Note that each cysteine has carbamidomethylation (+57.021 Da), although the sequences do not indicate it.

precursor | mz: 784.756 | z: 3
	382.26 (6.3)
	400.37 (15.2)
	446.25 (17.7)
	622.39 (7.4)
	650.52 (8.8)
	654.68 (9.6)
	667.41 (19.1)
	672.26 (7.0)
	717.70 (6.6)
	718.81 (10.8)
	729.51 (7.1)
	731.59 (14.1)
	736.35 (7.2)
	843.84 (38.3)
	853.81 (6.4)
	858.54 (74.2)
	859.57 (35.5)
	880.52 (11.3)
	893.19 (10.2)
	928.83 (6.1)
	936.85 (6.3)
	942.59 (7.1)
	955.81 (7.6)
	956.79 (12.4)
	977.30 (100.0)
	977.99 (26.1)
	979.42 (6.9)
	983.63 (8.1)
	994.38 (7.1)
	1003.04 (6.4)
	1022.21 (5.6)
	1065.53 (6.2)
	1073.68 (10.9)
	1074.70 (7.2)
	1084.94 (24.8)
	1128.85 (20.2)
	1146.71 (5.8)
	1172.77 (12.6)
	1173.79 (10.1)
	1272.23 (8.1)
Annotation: 446.25 (y4), 858.54 (y8), 1073.68 (y10 +SK), 1172.77 (y11 +V), 672.26 (y13++ +AV), 843.84 (y17++), 893.19 (y18++ +V), 928.83 (y19++ +A), 977.30 (y20++ +P), 1084.94 (y22++ +SQ), 400.37 (b4), 667.41 (b7 +PAV), 382.26 (b4-H2O), 859.57 (y8 isotope), 1074.70 (y10 isotope), 1173.79 (y11 isotope)
Candidate: PSSQPAVSQAGAVVSKPTTLPSSR
Certainty: 99%
Alternatives: none
PTMs: none
Monoisotopic mass: 2351.2445 Da
Bond coverage: 10 of 23
Precursor neutral mass: 2351.246 Da
Termini: one end was not made by the enzyme
Order not shown by the fragments: P1-S2, S3-Q4, S8-G11, A12-V13, S15-K16, P17-L20, P21-R24

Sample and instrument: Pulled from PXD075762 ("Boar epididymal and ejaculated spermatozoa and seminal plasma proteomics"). Source organism: Sus scrofa domesticus. Sample details: strain: Pietrain; material: epididymal spermatozoa; health: mature fertile; fraction: gel band 16; extract: SDS extraction, SDS-PAGE in-gel tryptic digest. The proteins were cleaved with trypsin. The measurements used LTQ Orbitrap Velos as the mass spectrometer and CID for fragmentation. Low-resolution MS/MS; allow 0.5 m/z on fragment masses.